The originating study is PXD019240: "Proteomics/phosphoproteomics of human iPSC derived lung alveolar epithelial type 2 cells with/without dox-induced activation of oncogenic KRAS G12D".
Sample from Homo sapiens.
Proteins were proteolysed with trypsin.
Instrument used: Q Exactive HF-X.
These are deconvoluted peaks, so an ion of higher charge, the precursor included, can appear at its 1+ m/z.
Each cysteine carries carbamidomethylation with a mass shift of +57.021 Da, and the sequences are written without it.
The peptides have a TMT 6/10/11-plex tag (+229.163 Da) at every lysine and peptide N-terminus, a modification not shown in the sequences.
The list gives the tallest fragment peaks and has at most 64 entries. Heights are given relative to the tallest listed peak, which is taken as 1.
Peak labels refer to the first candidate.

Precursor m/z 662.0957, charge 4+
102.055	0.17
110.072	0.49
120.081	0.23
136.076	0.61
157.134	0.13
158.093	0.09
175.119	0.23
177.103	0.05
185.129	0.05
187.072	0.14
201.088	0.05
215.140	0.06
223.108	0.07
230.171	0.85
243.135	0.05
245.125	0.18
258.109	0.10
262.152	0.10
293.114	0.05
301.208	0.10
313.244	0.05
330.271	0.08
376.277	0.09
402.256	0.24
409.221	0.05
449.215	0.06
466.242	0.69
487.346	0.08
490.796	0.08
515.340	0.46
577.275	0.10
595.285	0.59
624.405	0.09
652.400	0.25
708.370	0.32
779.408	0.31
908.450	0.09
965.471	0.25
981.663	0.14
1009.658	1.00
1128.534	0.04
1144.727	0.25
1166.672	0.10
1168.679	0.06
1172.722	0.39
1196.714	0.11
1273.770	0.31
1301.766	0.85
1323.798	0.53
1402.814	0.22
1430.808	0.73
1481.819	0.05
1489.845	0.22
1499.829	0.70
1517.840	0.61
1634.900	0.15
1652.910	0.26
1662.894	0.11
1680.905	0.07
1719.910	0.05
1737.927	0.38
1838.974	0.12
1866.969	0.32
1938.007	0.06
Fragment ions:
175.119,y1
262.152,y2
409.221,y3
466.242,y4
595.285,y5
708.370,y6
779.408,y7
908.450,y8
965.471,y9
1128.534,y10
301.208,b1
402.256,b2
515.340,b3
652.400,b4
1009.658,b5
1172.722,b6
1301.766,b7
1430.808,b8
1517.840,b9
1680.905,b10
1737.927,b11
1866.969,b12
1938.007,b13
158.093,y1-NH3
245.125,y2-NH3
449.215,y4-NH3
577.275,y5-H2O
1499.829,b9-H2O
1662.894,b10-H2O
1719.910,b11-H2O
487.346,a3
624.405,a4
981.663,a5
1144.727,a6
1273.770,a7
1402.814,a8
1489.845,a9
1652.910,a10
1838.974,a12
157.134,int AL-CO
185.129,int AL
187.072,int GE
201.088,int EA
215.140,int TL
243.135,int LE
258.109,int GEA
293.114,int YE
102.055,immonium E
110.072,immonium H
120.081,immonium F
136.076,immonium Y
230.171,cleaved tag
Call: ATLHKYEESYGEALEGFSR - very high
PTMs: only the fixed ones
Theoretical neutral mass: 2644.3539 Da
Mass error: -0.1 ppm
Matched intensity: 91%
Bond coverage: 18 of 18
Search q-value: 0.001
From protein: Tetratricopeptide repeat protein 5 (TTC5, Q8N0Z6)
Position in protein: 231-249
Species: Homo sapiens
Measured neutral mass: 2644.354 Da